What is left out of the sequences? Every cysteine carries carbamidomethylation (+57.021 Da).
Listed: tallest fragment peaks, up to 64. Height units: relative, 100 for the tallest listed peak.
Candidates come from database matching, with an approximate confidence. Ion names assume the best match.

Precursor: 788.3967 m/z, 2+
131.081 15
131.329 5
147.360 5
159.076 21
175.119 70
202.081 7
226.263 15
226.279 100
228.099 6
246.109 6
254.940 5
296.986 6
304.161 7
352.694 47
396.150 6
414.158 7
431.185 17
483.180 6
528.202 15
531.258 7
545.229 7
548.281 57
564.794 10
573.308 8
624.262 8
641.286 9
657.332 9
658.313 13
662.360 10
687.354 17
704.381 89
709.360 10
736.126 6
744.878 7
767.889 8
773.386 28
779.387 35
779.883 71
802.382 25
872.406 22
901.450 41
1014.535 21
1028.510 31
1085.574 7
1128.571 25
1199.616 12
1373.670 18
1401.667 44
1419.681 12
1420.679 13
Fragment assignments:
- y1, 175.119
- y2, 304.161
- y4, 548.281
- y5, 704.381
- y9++, 573.308
- y12++, 709.360
- y13++, 744.878
- b2, 159.076
- b3, 246.109
- b5, 431.185
- b6, 545.229
- b7, 658.313
- b9, 872.406
- b10, 1028.510
- b13, 1401.667
- y4-NH3, 531.258
- y5-NH3, 687.354
- y6-NH3, 802.382
- y7-NH3, 901.450
- y8-NH3, 1014.535
- y9-NH3, 1128.571
- y9-NH3++, 564.794
- y10-NH3, 1199.616
- y11-NH3++, 657.332
- b3-H2O, 228.099
- b5-NH3, 414.158
- b6-NH3, 528.202
- b7-NH3, 641.286
- a2, 131.081
- a13, 1373.670
- parent-H2O++, 779.387
- parent-NH3++, 779.883
- int(SN), 202.081
Candidate peptides:
- SASNANLVDRPFER, 99%
Elemental formula: C66H106N22O23
Calculated monoisotopic mass: 1574.7801 Da
Bonds covered: 10 of 13
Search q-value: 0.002
Protein: Iron-sulfur cluster biosynthesis family (CHLRE_07g338350v5, A0A2K3DKE5)
Location: 545-558
Protein's organism: Chlamydomonas reinhardtii
Precursor neutral mass: 1574.779 Da
Specificity: one end was not made by the enzyme
Residues whose order the peaks leave open: N4-A5, V8-D9, P11-F12

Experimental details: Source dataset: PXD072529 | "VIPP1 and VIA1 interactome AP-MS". Organisms in this study: Synechocystis sp. PCC 6803 and Chlamydomonas reinhardtii. Recorded for this sample: extract: co-immunoprecipitation eluate, in-gel trypsin digest. The digest was prepared with trypsin. The fragments were produced by HCD.